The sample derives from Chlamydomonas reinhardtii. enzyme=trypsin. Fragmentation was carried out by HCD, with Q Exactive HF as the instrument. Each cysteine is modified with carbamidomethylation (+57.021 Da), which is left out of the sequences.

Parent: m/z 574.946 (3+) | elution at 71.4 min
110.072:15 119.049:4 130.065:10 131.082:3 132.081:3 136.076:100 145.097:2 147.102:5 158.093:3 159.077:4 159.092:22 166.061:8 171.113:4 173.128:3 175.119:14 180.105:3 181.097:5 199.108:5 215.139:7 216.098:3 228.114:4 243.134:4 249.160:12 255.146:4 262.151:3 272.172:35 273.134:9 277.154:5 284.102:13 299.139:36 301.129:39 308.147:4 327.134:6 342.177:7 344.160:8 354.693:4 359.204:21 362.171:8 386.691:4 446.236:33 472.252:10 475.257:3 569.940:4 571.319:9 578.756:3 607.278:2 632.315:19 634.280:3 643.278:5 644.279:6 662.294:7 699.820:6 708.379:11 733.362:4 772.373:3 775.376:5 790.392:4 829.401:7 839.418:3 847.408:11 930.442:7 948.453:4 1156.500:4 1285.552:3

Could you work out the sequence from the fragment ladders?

The precursor is at m/z 574.946, its charge is 3+, and its neutral mass is 1721.816 Da.

Start at 19.018 (water plus a proton) and follow the y series from the C-terminus:
y1 175.119: +156.101 = R
y2 262.151: +87.032 = S
y3 359.204: +97.053 = P
y4 446.236: +87.032 = S
y5 632.315: +186.079 = W
y6 733.362: +101.047 = T
y7 790.392: +57.030 = G
y8 847.408: +57.016 = G
y9 948.453: +101.045 = T
Subtract the last y ion from the whole peptide (MH+): 774.37 = an unresolved gap

The b ladder begins at 1.007 (a proton) and is read from the N-terminus:
b2 301.129: +300.122 = perhaps H + Y, or N + W (order unknown)
b 662.294: +361.165 = an unresolved gap
b 775.376: +113.082 = L/I

The steps fix {300.122}{361.165}LTGGTWSPSR, where a mass stands for residues that they leave open. Each L may be isoleucine.

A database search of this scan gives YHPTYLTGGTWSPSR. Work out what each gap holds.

YH weighs 300.122, for the gap of 300.122.
PTY weighs 361.164, for the gap of 361.165.
Peptide mass: 1721.816 Da (calculated).

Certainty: 0.99
Peak labels:
136.08 → immonium Y
301.13 → b2
446.24 → y4
159.09 → immonium W
359.20 → y3
632.32 → y5
110.07 → immonium H
175.12 → y1
249.16 → internal YL-CO
847.41 → y8
273.13 → a2
362.17 → internal PTY
344.16 → internal PTY-H2O
829.40 → y8-H2O
342.18 → y3-NH3
930.44 → y9-H2O
662.29 → b5
215.14 → internal LT
644.28 → b5-H2O
199.11 → internal PT
775.38 → b6
181.10 → internal PT-H2O
277.15 → internal YL
308.15 → y5-NH3++
159.08 → internal TG
171.11 → internal PT-CO
948.45 → y9
790.39 → y7
733.36 → y6
386.69 → y7-H2O++
475.26 → internal PTYL
262.15 → y2
158.09 → y1-NH3
772.37 → y7-H2O
131.08 → internal TG-CO
180.11 → y3++
216.10 → internal TGG